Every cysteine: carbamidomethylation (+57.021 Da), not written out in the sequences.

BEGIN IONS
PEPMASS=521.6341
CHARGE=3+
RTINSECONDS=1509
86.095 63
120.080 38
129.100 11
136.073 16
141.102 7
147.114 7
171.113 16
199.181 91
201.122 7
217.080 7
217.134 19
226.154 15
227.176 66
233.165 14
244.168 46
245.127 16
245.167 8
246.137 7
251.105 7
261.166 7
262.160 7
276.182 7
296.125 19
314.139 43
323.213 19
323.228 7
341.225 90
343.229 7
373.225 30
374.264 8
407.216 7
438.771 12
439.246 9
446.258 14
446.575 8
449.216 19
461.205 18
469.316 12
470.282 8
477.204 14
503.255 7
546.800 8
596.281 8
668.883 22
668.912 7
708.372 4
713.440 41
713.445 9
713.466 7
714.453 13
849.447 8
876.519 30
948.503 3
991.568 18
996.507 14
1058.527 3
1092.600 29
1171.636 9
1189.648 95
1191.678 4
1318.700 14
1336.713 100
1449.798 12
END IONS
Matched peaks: 86.095 immonium L/I, 120.080 immonium F, 136.073 immonium Y, 147.114 y1, 171.113 y3++, 199.181 a2, 217.134 internal FP-CO, 226.154 y2-H2O, 227.176 b2, 233.165 internal LF-CO, 244.168 y2, 245.127 internal FP, 245.167 y2 M+1, 261.166 internal LF, 296.125 internal PTD-H2O, 314.139 internal PTD, 323.213 y3-H2O, 341.225 y3, 373.225 internal PFK, 438.771 y7++, 461.205 internal FPTD, 469.316 y4, 470.282 internal PFKP, 477.204 internal PTDY, 546.800 y9++, 713.440 y6, 714.453 y6 M+1, 876.519 y7, 991.568 y8, 1092.600 y9, 1171.636 y10-H2O, 1189.648 y10, 1318.700 y11-H2O, 1336.713 y11, 1449.798 y12
Candidates:
- ILFPTDYPFKPPK - 99%
Elemental formula: C79H115N15O18
Calculated mass: 1561.8545 Da
Mass error: +16.6 ppm
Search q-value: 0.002
Source protein: Ubiquitin-conjugating enzyme E2 D2 (UBE2D2, A0A922IJD7)
Organism: Schistosoma haematobium
Observed mass: 1561.880 Da

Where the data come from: The sample was prepared from Schistosoma haematobium. Conditions of this sample: run type: fraction series; strain: Egyptian strain; extract: OFFGEL fraction, trypsin digest; fraction: 22. The digesting enzyme was trypsin. Run on TripleTOF 5600.